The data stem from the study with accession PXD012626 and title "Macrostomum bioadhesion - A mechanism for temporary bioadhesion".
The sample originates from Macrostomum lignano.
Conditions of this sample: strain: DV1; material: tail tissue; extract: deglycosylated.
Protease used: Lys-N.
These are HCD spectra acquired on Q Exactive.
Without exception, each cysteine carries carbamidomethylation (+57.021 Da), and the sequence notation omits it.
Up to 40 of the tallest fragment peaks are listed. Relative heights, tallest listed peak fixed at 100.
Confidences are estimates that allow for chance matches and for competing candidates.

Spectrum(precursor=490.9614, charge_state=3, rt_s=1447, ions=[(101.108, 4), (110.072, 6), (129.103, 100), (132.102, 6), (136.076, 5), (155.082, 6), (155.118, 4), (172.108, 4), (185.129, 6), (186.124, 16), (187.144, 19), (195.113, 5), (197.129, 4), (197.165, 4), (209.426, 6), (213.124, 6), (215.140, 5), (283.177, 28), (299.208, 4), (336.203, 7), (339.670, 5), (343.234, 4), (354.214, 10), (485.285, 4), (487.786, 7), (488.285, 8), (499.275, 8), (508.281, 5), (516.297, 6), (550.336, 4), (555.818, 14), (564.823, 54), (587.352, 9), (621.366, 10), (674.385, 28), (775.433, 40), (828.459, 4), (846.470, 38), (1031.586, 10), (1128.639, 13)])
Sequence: KTLPGKATSVRAEL
Confidence: 99%
Chemical formula: C64H115N19O20
Calculated mass: 1469.8566 Da
Assignments: 132.102 -> y1 | 488.285 -> y4 | 587.352 -> y5 | 674.385 -> y6 | 775.433 -> y7 | 846.470 -> y8 | 487.786 -> y9^2+ | 1031.586 -> y10 | 516.297 -> y10^2+ | 1128.639 -> y11 | 564.823 -> y11^2+ | 621.366 -> y12^2+ | 343.234 -> b3 | 828.459 -> y8-H2O | 555.818 -> y11-H2O^2+ | 213.124 -> b2-NH3 | 101.108 -> a1 | 485.285 -> precursor-NH3^3+ | 155.082 -> int. PG | 186.124 -> int. GK | 187.144 -> int. TL-CO | 197.129 -> int. TL-H2O | 215.140 -> int. TL | 283.177 -> int. PGK | 354.214 -> int. PGKA